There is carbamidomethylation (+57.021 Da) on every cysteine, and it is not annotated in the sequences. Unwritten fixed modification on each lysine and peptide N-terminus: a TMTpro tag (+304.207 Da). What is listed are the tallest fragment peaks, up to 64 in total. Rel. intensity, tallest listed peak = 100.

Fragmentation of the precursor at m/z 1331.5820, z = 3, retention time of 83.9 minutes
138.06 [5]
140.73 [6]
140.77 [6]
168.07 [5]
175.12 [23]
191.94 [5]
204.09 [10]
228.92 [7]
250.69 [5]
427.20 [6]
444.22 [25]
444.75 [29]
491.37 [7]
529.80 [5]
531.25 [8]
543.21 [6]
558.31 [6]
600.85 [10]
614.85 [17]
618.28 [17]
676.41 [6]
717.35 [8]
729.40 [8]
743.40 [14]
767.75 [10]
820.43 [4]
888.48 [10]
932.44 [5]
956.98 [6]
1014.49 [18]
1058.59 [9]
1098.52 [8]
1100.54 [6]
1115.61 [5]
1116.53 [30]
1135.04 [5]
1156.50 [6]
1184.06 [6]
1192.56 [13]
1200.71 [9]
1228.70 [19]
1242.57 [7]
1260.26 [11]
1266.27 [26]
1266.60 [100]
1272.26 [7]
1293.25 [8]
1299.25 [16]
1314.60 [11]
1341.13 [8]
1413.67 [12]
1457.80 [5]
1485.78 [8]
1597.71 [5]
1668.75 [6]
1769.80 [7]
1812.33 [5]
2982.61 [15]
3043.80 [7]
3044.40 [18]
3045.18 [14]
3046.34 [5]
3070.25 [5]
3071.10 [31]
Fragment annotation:
y12	1116.53
b6²⁺	444.75
y4	444.22
y1	175.12
b10	1228.70
b18²⁺	1014.49
y6	618.28
b10²⁺	614.85
b12²⁺	743.40
b22-H3PO4²⁺	1192.56
y15-H3PO4	1413.67
y14-H3PO4	1314.60
b6	888.48
b8	1058.59
a10	1200.71
y5	531.25
b12	1485.78
y7	717.35
y12-H2O	1098.52
b4	676.41
b9²⁺	558.31
internal PGGSED	543.21
b17²⁺	956.98
b20²⁺	1100.54
y4-NH3	427.20
b21-H3PO4²⁺	1135.04
b9	1115.61
y10	932.44
b8²⁺	529.80
b14²⁺	820.43
Possible peptides: {"SAGRPDAVGLPCPGGSEDTAS(ph)DVS(ph)EPSGSAVSSPGDR": "80%", "SAGRPDAVGLPCPGGSEDTAS(ph)DVSEPS(ph)GSAVSSPGDR": "10%"}
The site of the modification is ambiguous.
Precursor neutral mass: 3991.724 Da

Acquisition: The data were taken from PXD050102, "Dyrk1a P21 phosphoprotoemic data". Source organism: Mus musculus. Whole brains snap-frozen, trypsin-digested, fractionated by solid-phase extraction; phosphopeptides enriched by site-specific antibody immunoaffinity (protein A beads); LC-MS/MS on Orbitrap Fusion. Sample details: material: whole brain; time: postnatal day 21; extract: phosphopeptide immunoaffinity enrichment. Digestion was done with trypsin. Fragmentation was carried out by HCD, with Orbitrap Fusion as the instrument.